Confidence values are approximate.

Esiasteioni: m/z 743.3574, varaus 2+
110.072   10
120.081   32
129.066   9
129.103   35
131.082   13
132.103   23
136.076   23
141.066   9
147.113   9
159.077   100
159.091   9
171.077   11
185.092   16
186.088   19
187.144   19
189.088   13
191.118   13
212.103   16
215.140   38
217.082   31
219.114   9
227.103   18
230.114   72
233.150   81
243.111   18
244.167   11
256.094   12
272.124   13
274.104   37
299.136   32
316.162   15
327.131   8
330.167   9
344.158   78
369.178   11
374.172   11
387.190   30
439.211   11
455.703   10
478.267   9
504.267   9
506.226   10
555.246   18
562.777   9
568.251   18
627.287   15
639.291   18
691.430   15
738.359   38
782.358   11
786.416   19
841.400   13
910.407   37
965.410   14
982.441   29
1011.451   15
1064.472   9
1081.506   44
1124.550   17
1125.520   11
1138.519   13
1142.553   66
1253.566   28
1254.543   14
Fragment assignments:
| m/z | ion |
|---|---|
| 132.103 | y1 +L |
| 233.150 | y2 +T |
| 504.267 | y5 +VGD |
| 841.400 | y8 +HEA |
| 1142.553 | y11 +PGF |
| 159.077 | b2 +TG |
| 230.114 | b3 +A |
| 344.158 | b4 +N |
| 782.358 | b8 |
| 982.441 | b10 +EA |
| 1081.506 | b11 +V |
| 1138.519 | b12 +G |
| 1253.566 | b13 +D |
| 627.287 | b13 2+ |
| 215.140 | y2-H2O |
| 330.167 | y3-H2O |
| 387.190 | y4-H2O |
| 1124.550 | y11-H2O |
| 562.777 | y11-H2O 2+ |
| 141.066 | b2-H2O |
| 212.103 | b3-H2O |
| 327.131 | b4-NH3 |
| 965.410 | b10-NH3 |
| 1064.472 | b11-NH3 |
| 131.082 | a2 |
| 316.162 | a4 |
| 129.066 | internal-GA |
| 186.088 | internal-AN |
| 189.088 | internal-DT-CO |
| 217.082 | internal-DT |
| 243.111 | internal-GAN |
| 256.094 | internal-GDT-H2O |
| 272.124 | internal-VGD |
| 274.104 | internal-GDT |
| 439.211 | internal-PGFH |
| 568.251 | internal-PGFHE |
| 639.291 | internal-PGFHEA |
| 110.072 | H immonium |
| 120.081 | F immonium |
Best candidate: TGANPGFHEAVGDTL (near certain)
Modified residues: none
Elemental formula: C64H96N18O23
Matched intensity: 70%
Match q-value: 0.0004
Peptide ends: one end was not made by the enzyme
Order not shown by the fragments: T1-G2, P5-F7, E9-A10

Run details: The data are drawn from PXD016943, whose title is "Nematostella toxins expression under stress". The material is from Nematostella vectensis. Three female polyps per tube frozen in liquid nitrogen, lysed in 8 M urea/400 mM ammonium bicarbonate, centrifuged, BCA assay; 10 µg protein analysed by LC-MS/MS on Q Exactive Plus, label-free quantification, technical triplicates. Recorded for this sample: material: whole polyps (3 females pooled); strain: North Carolina population; treatment: control (20 °C, normal conditions). The digestion used trypsin. The spectra were recorded with HCD fragmentation.